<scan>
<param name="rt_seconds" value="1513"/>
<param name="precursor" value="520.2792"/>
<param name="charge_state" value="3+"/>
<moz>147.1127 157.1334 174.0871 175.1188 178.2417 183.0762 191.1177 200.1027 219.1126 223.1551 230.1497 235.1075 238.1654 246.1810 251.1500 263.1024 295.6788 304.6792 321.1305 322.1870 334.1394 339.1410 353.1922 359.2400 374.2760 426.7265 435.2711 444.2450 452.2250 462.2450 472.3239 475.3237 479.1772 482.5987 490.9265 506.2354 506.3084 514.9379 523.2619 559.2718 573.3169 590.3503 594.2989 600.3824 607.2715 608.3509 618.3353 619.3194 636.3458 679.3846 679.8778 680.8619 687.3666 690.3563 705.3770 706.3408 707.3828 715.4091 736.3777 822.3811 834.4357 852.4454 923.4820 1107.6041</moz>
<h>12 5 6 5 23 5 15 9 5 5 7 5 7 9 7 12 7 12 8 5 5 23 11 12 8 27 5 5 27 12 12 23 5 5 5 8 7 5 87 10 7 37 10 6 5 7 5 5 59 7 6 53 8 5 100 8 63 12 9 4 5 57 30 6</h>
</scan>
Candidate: NSHIAIAFDDTKVK, 0.99
Formula: C69H111N19O22; Calculated mass: 1557.8151 Da; Cleavages seen: 11 of 13; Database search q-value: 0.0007; From protein: Laminin subunit alpha-2 (LAMA2, P24043); Order not fixed by the main ion series: N1-H3
Identified fragments: {"147.1127": "y1", "246.1810": "y2", "374.2760": "y3", "475.3237": "y4", "238.1654": "y4++", "590.3503": "y5", "295.6788": "y5++", "705.3770": "y6", "353.1922": "y6++", "852.4454": "y7", "426.7265": "y7++", "923.4820": "y8", "462.2450": "y8++", "1107.6041": "y10", "339.1410": "b3", "452.2250": "b4", "523.2619": "b5", "636.3458": "b6", "707.3828": "b7", "687.3666": "y6-H2O", "834.4357": "y7-H2O", "321.1305": "b3-H2O", "506.2354": "b5-NH3", "618.3353": "b6-H2O", "619.3194": "b6-NH3", "690.3563": "b7-NH3", "174.0871": "a2", "608.3509": "a6", "679.3846": "a7", "191.1177": "internal-AF-CO", "219.1126": "internal-AF", "223.1551": "internal-HI-CO", "230.1497": "internal-TK", "235.1075": "internal-FD-CO", "251.1500": "internal-HI", "263.1024": "internal-FD", "322.1870": "internal-HIA", "334.1394": "internal-AFD", "435.2711": "internal-HIAI", "444.2450": "internal-DTKV", "479.1772": "internal-FDDT"}

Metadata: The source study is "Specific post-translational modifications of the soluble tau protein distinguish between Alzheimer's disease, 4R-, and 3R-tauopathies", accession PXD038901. Organism: Homo sapiens. Sample conditions: material: post mortem brain cortex. Protease used: trypsin. MS/MS on Orbitrap Fusion Lumos, fragmentation by HCD.